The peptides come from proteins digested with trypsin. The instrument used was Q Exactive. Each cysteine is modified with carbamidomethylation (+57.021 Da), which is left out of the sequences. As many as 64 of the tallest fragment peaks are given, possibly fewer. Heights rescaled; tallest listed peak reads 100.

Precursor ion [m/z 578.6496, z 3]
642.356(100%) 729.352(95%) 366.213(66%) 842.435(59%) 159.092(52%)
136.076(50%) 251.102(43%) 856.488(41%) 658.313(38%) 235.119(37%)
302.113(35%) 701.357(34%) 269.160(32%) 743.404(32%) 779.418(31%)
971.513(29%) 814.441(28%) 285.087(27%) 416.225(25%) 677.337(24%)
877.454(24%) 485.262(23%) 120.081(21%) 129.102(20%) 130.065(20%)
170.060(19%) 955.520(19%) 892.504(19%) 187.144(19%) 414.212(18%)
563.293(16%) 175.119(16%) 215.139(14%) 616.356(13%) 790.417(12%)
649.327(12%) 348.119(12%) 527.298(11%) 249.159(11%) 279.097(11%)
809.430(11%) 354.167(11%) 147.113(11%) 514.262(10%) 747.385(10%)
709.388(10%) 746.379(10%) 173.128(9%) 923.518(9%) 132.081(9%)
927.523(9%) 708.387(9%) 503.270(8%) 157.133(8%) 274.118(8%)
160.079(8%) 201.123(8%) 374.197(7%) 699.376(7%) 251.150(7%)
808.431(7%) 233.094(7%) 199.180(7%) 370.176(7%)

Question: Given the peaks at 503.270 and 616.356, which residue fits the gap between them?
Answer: Delta = 113.086; match: leucine or isoleucine (L/I) (residue mass 113.084).

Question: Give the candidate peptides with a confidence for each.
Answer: RLEDSGAILYLHPHL (secure)

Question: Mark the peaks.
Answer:
- 136.076: Y immonium
- 251.150: y2-18
- 269.160: y2
- 366.213: y3
- 414.212: int(YLH)
- 485.262: y4-18
- 503.270: y4
- 514.262: b4
- 527.298: int(LYLH)
- 616.356: y5
- 658.313: b6
- 701.357: a7
- 729.352: b7
- 779.418: y6
- 814.441: a8
- 842.435: b8
- 892.504: y7
- 927.523: a9
- 955.520: b9